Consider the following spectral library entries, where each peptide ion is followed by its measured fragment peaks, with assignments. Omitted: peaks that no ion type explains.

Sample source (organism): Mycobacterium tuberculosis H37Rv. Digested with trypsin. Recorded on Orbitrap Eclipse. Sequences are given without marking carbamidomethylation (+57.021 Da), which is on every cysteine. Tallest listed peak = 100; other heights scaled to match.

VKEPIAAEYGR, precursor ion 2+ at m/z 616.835
(175.119, 18.1) "y1"
(211.143, 5.8) "b2-NH3"
(228.170, 15.6) "b2"
(339.203, 6.7) "b3-H2O"
(357.214, 29.0) "b3"
(395.205, 7.7) "y3"
(438.734, 7.7) "y8²⁺"
(524.247, 9.2) "y4"
(595.286, 7.4) "y5"
(666.323, 24.2) "y6"
(876.458, 100.0) "y8"
(987.488, 8.2) "y9-H2O"
(1005.500, 39.0) "y9"
Match probability: 99%

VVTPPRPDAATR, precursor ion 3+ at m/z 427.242
(171.149, 74.3) "a2"
(175.118, 64.5) "y1"
(199.145, 25.4) "b2"
(418.242, 50.2) "y4"
(442.242, 77.4) "y8²⁺"
(490.769, 95.2) "y9²⁺"
(541.293, 100.0) "y10²⁺"
(590.825, 20.2) "y11²⁺"
(591.327, 20.3) "y11²⁺ isotope"
(630.323, 50.5) "y6"
(866.453, 29.8) "y8-NH3"
Match probability: 99%

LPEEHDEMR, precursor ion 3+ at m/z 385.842
(110.071, 13.9) "Imm-H"
(158.092, 21.8) "y1-NH3"
(175.119, 100.0) "y1"
(306.160, 21.4) "y2"
(344.148, 15.4) "y5²⁺"
(435.202, 15.2) "y3"
(464.186, 8.8) "y7-H2O²⁺"
(550.230, 23.4) "y4"
(687.289, 15.4) "y5"
(816.330, 13.1) "y6"
(945.370, 8.9) "y7"
Match probability: 99%